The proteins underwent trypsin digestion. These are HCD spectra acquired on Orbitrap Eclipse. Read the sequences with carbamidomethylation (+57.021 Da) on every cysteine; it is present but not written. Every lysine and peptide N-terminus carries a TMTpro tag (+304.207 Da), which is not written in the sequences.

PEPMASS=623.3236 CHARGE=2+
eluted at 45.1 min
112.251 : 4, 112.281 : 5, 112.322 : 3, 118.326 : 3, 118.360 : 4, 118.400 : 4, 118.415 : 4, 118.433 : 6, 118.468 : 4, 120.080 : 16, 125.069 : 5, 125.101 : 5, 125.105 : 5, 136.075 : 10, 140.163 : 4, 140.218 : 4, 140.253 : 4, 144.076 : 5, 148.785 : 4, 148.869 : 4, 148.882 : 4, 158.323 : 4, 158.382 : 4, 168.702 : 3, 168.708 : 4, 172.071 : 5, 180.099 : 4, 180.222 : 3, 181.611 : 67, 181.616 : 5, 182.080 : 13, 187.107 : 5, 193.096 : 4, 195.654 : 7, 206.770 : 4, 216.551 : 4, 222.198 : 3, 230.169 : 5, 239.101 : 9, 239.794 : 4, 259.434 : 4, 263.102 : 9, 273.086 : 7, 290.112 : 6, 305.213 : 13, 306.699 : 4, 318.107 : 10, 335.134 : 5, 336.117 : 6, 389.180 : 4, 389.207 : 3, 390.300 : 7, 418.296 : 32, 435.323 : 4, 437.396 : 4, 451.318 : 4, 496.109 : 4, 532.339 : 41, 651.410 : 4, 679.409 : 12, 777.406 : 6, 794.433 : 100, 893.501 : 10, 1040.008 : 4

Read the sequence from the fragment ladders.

The precursor m/z of 623.3236 at charge 2+ translates to a neutral mass of 1244.633 Da.

Start at 1.007 (a proton) and follow the b series from the N-terminus:
b1 418.296: +417.289 = L/I with the terminal +304.21
b2 532.339: +114.043 = N
b3 679.409: +147.070 = F
b4 794.433: +115.024 = D
b5 893.501: +99.068 = V
End of the b ladder to MH+ - H2O: 334.13 = a gap that this step does not resolve

Sequence with mass gaps: LNFDV[334.13]. L is written for L/I.

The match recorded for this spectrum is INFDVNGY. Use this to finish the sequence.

NGY weighs 334.128, for the gap of 334.13.
Calculated mass 1244.636 Da; observed 1244.633 Da.

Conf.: 99%
Peak labels: imm F at 120.080; imm Y at 136.075; int NG-CO at 144.076; int NG at 172.071; y1+ at 182.080; y2+ at 239.101; int FD at 263.102; tag ion at 305.213; y3-H2O+ at 335.134; y3-NH3+ at 336.117; a1+ at 390.300; b1+ at 418.296; b2+ at 532.339; a3+ at 651.410; b3+ at 679.409; b4-NH3+ at 777.406; b4+ at 794.433; b5+ at 893.501